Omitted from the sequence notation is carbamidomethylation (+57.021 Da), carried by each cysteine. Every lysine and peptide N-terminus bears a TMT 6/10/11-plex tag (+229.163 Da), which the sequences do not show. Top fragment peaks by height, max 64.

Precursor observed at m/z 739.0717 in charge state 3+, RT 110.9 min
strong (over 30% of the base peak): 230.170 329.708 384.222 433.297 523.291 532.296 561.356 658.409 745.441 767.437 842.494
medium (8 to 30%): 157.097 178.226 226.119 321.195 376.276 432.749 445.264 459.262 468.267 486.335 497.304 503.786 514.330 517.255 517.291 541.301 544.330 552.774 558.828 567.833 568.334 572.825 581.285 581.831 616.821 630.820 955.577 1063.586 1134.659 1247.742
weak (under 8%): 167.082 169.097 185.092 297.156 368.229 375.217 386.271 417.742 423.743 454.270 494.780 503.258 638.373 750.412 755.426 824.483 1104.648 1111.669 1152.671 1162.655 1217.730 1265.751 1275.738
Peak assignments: {"376.28": "y1", "433.30": "y2", "561.36": "y3", "658.41": "y4", "329.71": "y4 2+", "745.44": "y5", "842.49": "y6", "955.58": "y7", "1111.67": "y9", "386.27": "b1", "514.33": "b3", "517.26": "b8 2+", "552.77": "b9 2+", "581.29": "b10 2+", "630.82": "b11 2+", "544.33": "y3-NH3", "321.20": "y4-NH3 2+", "824.48": "y6-H2O", "497.30": "b3-NH3", "767.44": "b6-H3PO4", "384.22": "b6-H3PO4 2+", "432.75": "b7-H3PO4 2+", "468.27": "b8-H3PO4 2+", "503.79": "b9-H3PO4 2+", "1063.59": "b10-H3PO4", "532.30": "b10-H3PO4 2+", "1162.66": "b11-H3PO4", "581.83": "b11-H3PO4 2+", "1275.74": "b12-H3PO4", "638.37": "b12-H3PO4 2+", "486.34": "a3", "157.10": "int GV", "167.08": "int PS-H2O", "169.10": "int AP", "185.09": "int PS", "226.12": "int PQ", "297.16": "int PAAG", "230.17": "tag ion"}
Candidate: RGAPSS[+79.9663]PAAGVLPSPQGK
Est. probability: 90%
Lower-ranked matches: RGAPS[+79.9663]SPAAGVLPSPQGK [10%]
Formula: C88[13C]8H162N25[15N]2O30P
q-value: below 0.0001
Species: Mus musculus
Stretches of unproven order: G2-A3, P4-A8

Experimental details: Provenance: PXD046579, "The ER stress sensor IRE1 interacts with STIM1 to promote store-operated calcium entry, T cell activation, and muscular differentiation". Source organism: Mus musculus. Protein digestion was performed with trypsin. MS/MS on Orbitrap Fusion Lumos, fragmentation by HCD.